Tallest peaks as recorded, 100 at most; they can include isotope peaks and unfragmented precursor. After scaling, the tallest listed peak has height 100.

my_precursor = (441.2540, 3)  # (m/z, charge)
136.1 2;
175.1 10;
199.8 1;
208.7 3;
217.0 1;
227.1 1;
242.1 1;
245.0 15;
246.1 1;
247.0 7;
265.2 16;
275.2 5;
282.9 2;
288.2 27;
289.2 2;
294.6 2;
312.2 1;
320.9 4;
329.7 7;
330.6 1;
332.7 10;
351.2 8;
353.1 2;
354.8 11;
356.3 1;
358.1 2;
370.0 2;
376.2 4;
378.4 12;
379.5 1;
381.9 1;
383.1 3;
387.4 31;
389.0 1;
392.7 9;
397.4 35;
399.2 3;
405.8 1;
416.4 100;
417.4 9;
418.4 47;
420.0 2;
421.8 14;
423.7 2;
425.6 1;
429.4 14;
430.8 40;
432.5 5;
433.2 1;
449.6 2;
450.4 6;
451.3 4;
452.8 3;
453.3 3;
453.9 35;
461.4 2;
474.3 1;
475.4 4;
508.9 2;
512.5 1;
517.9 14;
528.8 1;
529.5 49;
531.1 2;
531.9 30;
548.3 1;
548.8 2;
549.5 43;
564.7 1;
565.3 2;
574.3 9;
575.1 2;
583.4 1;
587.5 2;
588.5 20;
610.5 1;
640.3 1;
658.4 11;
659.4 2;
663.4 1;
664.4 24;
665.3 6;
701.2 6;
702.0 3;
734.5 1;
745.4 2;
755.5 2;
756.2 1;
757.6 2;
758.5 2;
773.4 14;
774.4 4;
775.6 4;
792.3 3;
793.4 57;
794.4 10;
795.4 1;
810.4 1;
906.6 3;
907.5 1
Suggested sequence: (tmtpro)-LMDELQLR, 99%
Modified residues: a TMTpro tag on the N-terminus
Calculated mass: 1320.7396 Da
Backbone bonds with an ion: 7 of 7
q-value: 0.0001
Taxon: Mus musculus
Order not fixed by the main ion series: none
Peak assignments: y1 at 175.1; y3++ at 208.7; y4++ at 265.2; y2 at 288.2; y5++ at 329.7; b3++ at 332.7; y6-H2O++ at 378.4; y6++ at 387.4; b4++ at 397.4; y3 at 416.4; y3 iso1 at 417.4; b1 at 418.4; y7++ at 452.8; b5++ at 453.9; b6++ at 517.9; y4 at 529.5; b2 at 549.5; b7++ at 574.3; y5 at 658.4; y5 iso1 at 659.4; b3 at 664.4; b3 iso1 at 665.3; y6 at 773.4; y6 iso1 at 774.4; b4 at 793.4; b4 iso1 at 794.4; b5 at 906.6; b5 iso1 at 907.5

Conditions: Species sampled: Mus musculus. Conditions of this sample: material: retina; mixed conditions: nine mouse strains at 4, 12 and 18 months, both sexes, plus pooled carrier channel. Digestion enzyme: trypsin. The peptide ions were fragmented by CID; the mass spectrometer was Orbitrap Eclipse. Fragment tolerance: 0.5 m/z.